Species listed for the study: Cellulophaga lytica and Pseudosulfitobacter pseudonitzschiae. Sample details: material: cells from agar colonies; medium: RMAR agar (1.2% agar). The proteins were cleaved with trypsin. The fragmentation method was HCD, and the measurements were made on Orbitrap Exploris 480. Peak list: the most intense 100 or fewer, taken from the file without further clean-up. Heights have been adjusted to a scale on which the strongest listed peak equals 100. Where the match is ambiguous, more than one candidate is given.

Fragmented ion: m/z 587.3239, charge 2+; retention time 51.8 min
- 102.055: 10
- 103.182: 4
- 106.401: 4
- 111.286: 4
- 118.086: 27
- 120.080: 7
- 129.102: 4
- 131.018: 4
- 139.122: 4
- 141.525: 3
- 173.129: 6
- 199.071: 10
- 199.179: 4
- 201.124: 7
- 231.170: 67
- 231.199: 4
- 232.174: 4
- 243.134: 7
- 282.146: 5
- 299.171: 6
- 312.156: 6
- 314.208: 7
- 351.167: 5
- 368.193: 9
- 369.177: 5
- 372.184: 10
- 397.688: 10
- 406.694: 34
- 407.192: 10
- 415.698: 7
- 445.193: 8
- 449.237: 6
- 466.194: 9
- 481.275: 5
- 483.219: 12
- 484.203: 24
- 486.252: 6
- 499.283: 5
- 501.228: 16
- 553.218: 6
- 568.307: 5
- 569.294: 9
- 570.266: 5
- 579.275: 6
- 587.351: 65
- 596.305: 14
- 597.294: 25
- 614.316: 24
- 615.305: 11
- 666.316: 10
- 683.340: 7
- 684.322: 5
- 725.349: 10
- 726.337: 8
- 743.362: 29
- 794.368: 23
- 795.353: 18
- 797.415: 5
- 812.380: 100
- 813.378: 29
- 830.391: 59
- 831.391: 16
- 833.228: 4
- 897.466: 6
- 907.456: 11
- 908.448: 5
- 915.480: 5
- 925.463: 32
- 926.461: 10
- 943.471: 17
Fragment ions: b8-H2O (812.380); y2 (231.170); b8 (830.391); b9-H2O (925.463); b7 (743.362); b8-H2O isotope (813.378); y1 (118.086); b6-NH3 (597.294); b5-NH3 (484.203); b6 (614.316); b9 (943.471); b5 (501.228); b8 isotope (831.391); b6-H2O (596.305); b5-H2O (483.219); b9-H2O isotope (926.461); E immonium (102.055); b7-H2O (725.349); b4-H2O (368.193); int SDLE (445.193); b7-NH3 (726.337); int LS (201.124); int SLL (314.208); int LE (243.134); int LS-CO (173.129); b3 (299.171); a9 (915.480); b4-NH3 (369.177); b3-NH3 (282.146); y2 isotope (232.174)
Candidate sequences:
1) QGLSDLESLLV 99%
Mods: none
Chemical formula: C51H88N12O19
Monoisotopic mass: 1172.6289 Da
Error: +3.7 ppm
Matched intensity: 62%
Bonds covered: 7 of 10
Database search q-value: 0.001
Source protein: Ankyrin (Celly_3030, F0RDA5)
Protein's organism: Cellulophaga lytica
Neutral mass: 1172.633 Da
Termini: one end was not made by the enzyme
Order not fixed by the main ion series: Q1-L3, S4-D5